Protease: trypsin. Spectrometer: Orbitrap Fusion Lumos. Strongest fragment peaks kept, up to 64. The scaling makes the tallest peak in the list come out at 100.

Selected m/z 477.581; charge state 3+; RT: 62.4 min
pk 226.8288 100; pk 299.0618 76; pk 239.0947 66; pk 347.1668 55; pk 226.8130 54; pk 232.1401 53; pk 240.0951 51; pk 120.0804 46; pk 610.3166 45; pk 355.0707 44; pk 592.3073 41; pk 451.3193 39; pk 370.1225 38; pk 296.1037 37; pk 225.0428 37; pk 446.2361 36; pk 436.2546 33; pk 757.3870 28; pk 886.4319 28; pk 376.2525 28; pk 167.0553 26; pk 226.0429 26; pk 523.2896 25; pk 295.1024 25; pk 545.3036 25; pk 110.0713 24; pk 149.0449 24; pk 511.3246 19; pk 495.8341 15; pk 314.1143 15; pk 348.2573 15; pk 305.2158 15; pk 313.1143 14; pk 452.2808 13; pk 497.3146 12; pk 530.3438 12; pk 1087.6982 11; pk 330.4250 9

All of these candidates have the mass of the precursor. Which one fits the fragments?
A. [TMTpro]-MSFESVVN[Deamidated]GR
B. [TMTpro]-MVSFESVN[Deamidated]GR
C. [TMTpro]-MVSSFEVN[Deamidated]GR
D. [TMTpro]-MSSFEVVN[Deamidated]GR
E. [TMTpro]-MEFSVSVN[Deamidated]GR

D. Count the b and y ions that match: 7 for A, 4 for B, 4 for C, 9 for D and 4 for E.

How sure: high, 99%
Matched peaks:
232.1401  y(2) +GR
347.1668  y(3) +N[Deamidated]
446.2361  y(4) +V
545.3036  y(5) +V
436.2546  b(1) +[TMTpro]-M
523.2896  b(2) +S
610.3166  b(3) +S
757.3870  b(4) +F
886.4319  b(5) +E
592.3073  b(3)-H2O
120.0804  imm. F
305.2158  whole tag